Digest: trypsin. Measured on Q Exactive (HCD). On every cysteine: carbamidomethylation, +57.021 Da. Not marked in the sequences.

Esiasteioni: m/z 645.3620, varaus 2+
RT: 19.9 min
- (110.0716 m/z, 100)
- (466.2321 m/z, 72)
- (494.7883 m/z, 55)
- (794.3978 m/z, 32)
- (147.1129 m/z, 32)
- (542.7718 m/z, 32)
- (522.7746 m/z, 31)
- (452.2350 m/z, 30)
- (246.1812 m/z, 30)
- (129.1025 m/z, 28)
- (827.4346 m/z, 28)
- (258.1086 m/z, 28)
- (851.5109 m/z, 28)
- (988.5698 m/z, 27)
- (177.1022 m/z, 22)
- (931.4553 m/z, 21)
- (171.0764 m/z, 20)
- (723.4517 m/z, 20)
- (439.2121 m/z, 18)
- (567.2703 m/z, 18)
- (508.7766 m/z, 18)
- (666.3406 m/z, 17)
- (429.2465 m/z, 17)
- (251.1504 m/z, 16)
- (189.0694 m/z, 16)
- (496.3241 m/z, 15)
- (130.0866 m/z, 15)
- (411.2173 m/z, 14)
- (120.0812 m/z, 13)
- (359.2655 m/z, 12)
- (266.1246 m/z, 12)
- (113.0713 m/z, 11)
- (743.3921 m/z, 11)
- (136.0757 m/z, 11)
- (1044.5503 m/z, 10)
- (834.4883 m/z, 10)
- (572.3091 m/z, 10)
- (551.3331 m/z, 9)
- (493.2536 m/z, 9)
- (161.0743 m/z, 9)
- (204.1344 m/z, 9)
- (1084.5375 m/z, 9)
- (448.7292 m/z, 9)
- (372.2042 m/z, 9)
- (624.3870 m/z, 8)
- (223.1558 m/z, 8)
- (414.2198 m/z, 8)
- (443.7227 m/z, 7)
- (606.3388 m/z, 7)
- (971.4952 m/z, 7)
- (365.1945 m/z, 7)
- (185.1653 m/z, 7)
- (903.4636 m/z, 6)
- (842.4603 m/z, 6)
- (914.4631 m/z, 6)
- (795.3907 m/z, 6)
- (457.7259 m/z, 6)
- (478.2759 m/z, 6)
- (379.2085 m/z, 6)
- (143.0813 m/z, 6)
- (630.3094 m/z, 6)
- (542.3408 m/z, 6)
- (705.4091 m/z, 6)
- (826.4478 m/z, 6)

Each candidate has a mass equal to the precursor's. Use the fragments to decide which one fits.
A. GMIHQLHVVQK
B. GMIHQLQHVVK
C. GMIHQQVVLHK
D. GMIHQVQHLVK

D. Matches (b and y ions) = 10 for A, 13 for B, 12 for C and 20 for D.

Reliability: 99%
Identified fragments:
147.1129: y1
246.1812: y2
359.2655: y3
496.3241: y4
624.3870: y5
723.4517: y6
851.5109: y7
988.5698: y8
494.7883: y8++
551.3331: y9++
189.0694: b2
439.2121: b4
567.2703: b5
666.3406: b6
794.3978: b7
931.4553: b8
466.2321: b8++
1044.5503: b9
522.7746: b9++
572.3091: b10++
129.1025: y1-H2O
130.0866: y1-NH3
834.4883: y7-NH3
161.0743: a2
411.2173: a4
903.4636: a8
223.1558: internal IH-CO
251.1504: internal IH
266.1246: internal HQ
365.1945: internal HQV
379.2085: internal IHQ
478.2759: internal IHQV
493.2536: internal HQVQ
110.0716: Imm-H